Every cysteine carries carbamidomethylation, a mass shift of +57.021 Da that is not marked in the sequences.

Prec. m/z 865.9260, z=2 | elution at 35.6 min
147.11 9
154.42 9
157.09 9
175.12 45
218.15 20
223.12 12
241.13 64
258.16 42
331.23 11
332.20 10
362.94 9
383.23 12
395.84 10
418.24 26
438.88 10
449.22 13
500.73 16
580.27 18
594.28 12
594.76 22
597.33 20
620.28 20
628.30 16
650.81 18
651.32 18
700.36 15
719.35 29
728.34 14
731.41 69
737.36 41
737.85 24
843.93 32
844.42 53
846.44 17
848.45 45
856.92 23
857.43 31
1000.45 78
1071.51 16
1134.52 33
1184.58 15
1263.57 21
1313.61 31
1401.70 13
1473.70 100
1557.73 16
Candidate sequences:
1. TRPLECQDALETAAR [very strong, 99%]
Mods: only the fixed ones
Elemental formula: C70H119N23O26S
Monoisotopic mass: 1729.8417 Da
Precursor error: -2.5 ppm
Bond coverage: 9 of 14
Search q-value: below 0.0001
Protein: ATP-binding cassette sub-family C member 5 (ABCC5, O15440)
Organism: Homo sapiens
Neutral mass: 1729.837 Da
Residues whose order the peaks leave open: T1-R2, P3-L4, C6-Q7, T12-A14
Matched peaks: y1 at 175.12 | y4 at 418.24 | y7 at 731.41 | y8 at 846.44 | y10 at 1134.52 | y11 at 1263.57 | y13 at 1473.70 | y13^2 at 737.36 | b2 at 258.16 | b5 at 597.33 | b8 at 1000.45 | b8^2 at 500.73 | b9 at 1071.51 | b10 at 1184.58 | b11 at 1313.61 | y13-H2O^2 at 728.34 | b2-NH3 at 241.13 | p-H2O^2 at 856.92 | p-NH3^2 at 857.43

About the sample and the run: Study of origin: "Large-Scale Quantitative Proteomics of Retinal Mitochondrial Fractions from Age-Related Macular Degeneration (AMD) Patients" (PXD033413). Sampled organism(s): Homo sapiens. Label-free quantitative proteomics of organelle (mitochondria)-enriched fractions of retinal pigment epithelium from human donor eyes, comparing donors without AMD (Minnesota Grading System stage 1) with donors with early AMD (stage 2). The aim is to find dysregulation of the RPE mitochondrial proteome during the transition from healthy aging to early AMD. Peptides were generated by digestion with trypsin. The spectra were recorded on Orbitrap Fusion Lumos.